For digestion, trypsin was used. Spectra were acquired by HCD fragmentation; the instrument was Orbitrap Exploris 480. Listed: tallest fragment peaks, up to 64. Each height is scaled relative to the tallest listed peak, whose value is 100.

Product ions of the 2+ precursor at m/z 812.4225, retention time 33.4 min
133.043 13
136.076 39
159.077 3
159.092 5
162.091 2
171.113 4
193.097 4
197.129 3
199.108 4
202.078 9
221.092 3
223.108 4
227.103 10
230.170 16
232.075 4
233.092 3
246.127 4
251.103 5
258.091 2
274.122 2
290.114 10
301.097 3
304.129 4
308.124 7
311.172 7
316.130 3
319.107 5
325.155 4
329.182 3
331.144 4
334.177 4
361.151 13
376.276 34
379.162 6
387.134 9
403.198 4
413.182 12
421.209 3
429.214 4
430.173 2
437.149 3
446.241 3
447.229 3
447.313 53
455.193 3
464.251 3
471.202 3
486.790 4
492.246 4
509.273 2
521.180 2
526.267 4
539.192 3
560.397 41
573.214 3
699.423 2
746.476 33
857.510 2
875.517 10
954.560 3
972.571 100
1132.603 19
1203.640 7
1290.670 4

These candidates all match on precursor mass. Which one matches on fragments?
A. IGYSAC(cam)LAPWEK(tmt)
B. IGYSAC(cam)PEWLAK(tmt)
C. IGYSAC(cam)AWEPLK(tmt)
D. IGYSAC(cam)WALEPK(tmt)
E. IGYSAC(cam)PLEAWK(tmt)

B. Per candidate, the matched b and y ions number 10 for A, 14 for B, 10 for C, 10 for D and 11 for E.

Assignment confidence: 99%
Fragment annotation:
y6	972.571
y2	447.313
y3	560.397
imm Y	136.076
y1	376.276
y4	746.476
y7	1132.603
tag ion	230.170
imm C(cam)	133.043
int. PEW	413.182
y5	875.517
int. PE	227.103
int. GYS-H2O	290.114
int. C(cam)PE	387.134
int. GYS	308.124
y8	1203.640
int. GYSA	379.162
imm W	159.092
int. SAC(cam)	319.107
int. YS	251.103
int. AC(cam)	232.075
y9	1290.670
b3	334.177
int. GY-CO	193.097
int. PEWL	526.267
b4-H2O	403.198
b2	171.113
y6++	486.790
int. PE-CO	199.108
int. YS-CO	223.108
b5	492.246
int. EWL	429.214
int. GY	221.092
y6-H2O	954.560
b4	421.209
int. YS-H2O	233.092
int. SAC(cam)-H2O	301.097
a5	464.251
int. SA	159.077
int. C(cam)PEW	573.214
int. EW	316.130
y5-H2O	857.510
int. C(cam)P	258.091